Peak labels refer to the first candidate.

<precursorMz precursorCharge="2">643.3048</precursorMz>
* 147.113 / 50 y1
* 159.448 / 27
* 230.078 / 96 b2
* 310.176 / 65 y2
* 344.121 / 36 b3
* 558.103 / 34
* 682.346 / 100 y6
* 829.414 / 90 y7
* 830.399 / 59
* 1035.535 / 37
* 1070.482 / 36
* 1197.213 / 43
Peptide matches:
  DNNLFGSVEYK	0.99
Modifications: none; Elemental formula: C57H84N14O20; Calculated monoisotopic mass: 1284.5986 Da; Precursor mass error: -2.8 ppm; Share of listed intensity explained: 65%; Bonds covered: 6 of 10; Measured neutral mass: 1284.595 Da

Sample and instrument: Conditions of this sample: organism: Plasmodium falciparum. Enzyme: trypsin. These are HCD spectra.